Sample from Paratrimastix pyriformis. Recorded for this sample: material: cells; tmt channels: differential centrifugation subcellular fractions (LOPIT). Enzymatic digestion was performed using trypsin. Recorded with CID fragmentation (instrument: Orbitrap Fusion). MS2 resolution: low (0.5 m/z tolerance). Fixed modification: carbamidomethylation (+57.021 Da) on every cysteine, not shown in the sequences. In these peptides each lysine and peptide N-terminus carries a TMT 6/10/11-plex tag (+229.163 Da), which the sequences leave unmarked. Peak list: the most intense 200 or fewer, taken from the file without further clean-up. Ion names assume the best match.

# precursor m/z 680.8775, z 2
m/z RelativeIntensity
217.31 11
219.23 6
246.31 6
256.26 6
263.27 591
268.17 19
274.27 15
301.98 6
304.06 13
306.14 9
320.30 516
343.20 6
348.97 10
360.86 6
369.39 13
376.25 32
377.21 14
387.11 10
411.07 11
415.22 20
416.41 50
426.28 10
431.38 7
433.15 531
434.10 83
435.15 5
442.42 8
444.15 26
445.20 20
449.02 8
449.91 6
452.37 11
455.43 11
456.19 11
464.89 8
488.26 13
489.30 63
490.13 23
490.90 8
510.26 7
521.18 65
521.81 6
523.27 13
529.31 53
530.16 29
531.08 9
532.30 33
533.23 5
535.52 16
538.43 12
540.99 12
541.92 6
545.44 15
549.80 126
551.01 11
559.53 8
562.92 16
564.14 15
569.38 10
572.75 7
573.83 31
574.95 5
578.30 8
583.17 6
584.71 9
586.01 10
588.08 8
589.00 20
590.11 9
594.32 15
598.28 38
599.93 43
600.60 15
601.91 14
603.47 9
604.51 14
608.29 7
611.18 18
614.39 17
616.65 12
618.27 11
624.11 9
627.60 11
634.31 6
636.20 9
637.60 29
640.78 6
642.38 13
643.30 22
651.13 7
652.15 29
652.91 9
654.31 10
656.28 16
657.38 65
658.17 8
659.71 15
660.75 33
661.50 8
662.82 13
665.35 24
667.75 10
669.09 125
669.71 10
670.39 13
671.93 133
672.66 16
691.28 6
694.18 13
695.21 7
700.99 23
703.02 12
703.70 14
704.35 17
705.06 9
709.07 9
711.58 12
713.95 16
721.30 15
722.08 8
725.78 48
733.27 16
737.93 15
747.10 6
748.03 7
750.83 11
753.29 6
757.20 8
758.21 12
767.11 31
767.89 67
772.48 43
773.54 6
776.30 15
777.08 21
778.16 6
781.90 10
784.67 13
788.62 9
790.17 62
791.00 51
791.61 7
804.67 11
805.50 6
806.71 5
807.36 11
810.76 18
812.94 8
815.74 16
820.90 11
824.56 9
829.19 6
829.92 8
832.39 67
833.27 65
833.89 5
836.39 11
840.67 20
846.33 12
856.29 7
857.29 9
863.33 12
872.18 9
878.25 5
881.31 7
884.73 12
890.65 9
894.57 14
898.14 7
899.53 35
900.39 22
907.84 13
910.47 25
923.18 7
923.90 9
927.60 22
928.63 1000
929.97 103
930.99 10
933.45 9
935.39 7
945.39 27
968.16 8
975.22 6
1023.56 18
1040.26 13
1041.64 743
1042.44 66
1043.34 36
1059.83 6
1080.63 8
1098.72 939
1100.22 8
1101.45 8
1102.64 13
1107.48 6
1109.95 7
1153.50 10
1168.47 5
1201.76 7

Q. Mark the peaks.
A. 263.27: y2 +PF; 320.30: y3 +G; 433.15: y4 +L; 532.30: y5 +V; 832.39: y9; 416.41: b1 +W; 529.31: b2 +I; 657.38: b4 +GA; 772.48: b5 +D; 928.63: b7 +GV; 1041.64: b8 +L; 1098.72: b9 +G; 415.22: y4-H2O; 927.60: y10-H2O; 910.47: b7-H2O; 671.93: parent-H2O 2+; 434.10: y4 M+1; 533.23: y5 M+1; 773.54: b5 M+1; 1042.44: b8 M+1

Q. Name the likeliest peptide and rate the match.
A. WIGADGVLGPF
Match confidence: confident

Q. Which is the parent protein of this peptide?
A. Vacuolar protein sorting-associated protein 13a (PAPYR_9288, A0ABQ8UEC9), residues 2317 to 2327.